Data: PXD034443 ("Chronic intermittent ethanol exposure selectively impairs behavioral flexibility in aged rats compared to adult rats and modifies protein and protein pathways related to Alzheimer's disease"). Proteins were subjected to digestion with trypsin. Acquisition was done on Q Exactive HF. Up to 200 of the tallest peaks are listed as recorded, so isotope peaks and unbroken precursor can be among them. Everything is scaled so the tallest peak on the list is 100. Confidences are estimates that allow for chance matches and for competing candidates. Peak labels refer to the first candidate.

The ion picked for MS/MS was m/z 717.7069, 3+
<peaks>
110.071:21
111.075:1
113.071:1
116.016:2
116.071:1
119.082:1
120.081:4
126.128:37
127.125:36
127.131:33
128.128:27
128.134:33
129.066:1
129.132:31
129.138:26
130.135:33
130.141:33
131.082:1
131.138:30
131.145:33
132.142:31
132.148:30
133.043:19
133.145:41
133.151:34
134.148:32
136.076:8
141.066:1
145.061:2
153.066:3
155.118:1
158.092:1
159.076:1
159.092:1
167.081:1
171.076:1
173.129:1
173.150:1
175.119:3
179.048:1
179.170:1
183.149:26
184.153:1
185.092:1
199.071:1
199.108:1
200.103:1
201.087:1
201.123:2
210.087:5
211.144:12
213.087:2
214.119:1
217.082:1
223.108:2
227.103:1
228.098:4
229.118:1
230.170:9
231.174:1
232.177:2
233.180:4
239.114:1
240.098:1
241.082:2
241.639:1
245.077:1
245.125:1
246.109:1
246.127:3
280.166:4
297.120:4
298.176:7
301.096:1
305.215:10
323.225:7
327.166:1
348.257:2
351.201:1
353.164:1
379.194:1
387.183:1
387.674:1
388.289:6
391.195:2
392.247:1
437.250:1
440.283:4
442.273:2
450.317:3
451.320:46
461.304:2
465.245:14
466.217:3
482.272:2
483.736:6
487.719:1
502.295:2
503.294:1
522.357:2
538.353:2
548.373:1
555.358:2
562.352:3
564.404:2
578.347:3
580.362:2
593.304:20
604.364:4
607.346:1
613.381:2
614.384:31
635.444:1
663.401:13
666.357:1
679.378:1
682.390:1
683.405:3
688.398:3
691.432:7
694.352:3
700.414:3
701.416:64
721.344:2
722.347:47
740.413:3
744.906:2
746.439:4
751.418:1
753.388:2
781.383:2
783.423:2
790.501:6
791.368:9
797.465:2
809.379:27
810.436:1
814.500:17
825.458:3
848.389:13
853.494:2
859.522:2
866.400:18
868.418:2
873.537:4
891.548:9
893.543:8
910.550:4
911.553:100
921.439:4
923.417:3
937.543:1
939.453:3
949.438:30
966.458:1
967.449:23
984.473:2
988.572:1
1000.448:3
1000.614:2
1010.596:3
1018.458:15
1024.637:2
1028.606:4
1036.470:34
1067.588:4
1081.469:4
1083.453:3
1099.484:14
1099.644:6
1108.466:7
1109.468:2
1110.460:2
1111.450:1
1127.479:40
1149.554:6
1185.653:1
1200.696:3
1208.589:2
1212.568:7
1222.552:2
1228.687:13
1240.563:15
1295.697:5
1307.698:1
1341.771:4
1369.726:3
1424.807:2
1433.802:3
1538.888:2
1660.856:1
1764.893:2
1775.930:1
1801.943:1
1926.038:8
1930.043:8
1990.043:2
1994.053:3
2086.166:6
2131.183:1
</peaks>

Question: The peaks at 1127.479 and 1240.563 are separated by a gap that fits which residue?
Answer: Difference 113.084, in line with leucine or isoleucine (L/I) (residue mass 113.084).

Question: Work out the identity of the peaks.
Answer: 451.32 is y1 +K[TMTpro], 614.38 is y2 +Y, 701.42 is y3 +S, 814.50 is y4 +L, 911.55 is y5 +P, 1024.64 is y6 +I, 465.25 is b1 +[TMTpro]-C[Carbamidomethyl], 593.30 is b2 +Q, 722.35 is b3 +E, 809.38 is b4 +S, 866.40 is b5 +G, 967.45 is b6 +T, 1127.48 is b7 +C[Carbamidomethyl], 1240.56 is b8 +I, 683.41 is y3-H2O, 893.54 is y5-H2O, 791.37 is b4-H2O, 848.39 is b5-H2O, 949.44 is b6-H2O, 1110.46 is b7-NH3, 1222.55 is b8-H2O, 437.25 is a1, 694.35 is a3, 781.38 is a4, 939.45 is a6, 1099.48 is a7, 1212.57 is a8, 131.08 is int(GT-CO), 141.07 is int(GT-H2O), 145.06 is int(SG), 159.08 is int(GT), 173.13 is int(LS-CO), 183.15 is int(IP-CO), 199.07 is int(ES-H2O), 201.12 is int(LS), 211.14 is int(IP), 217.08 is int(ES), 228.10 is int(SGT-H2O), 246.11 is int(SGT), 280.17 is int(PLS-H2O), 298.18 is int(PLS), 133.04 is Imm-C(cam), 136.08 is Imm-Y, 305.22 is tag ion, 126.13 is reporter, 127.13 is reporter, 127.13 is reporter, 128.13 is reporter, 128.13 is reporter, 129.13 is reporter, 129.14 is reporter, 130.14 is reporter, 130.14 is reporter, 131.14 is reporter, 131.15 is reporter, 132.14 is reporter, 132.15 is reporter, 133.15 is reporter, 133.15 is reporter, 134.15 is reporter, 184.15 is int(IP-CO) isotope

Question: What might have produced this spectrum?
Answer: [TMTpro]-C[Carbamidomethyl]QESGTC[Carbamidomethyl]IPLSYK[TMTpro], very strong

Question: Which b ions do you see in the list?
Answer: b1, b2, b3, b4, b5, b6, b7 and b8.

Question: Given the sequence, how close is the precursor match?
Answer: The error is -0.4 ppm, given a calculated m/z of 717.7072.

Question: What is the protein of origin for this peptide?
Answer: Sortilin-related receptor (Sorl1, P0DSP1), residues 1125 to 1137.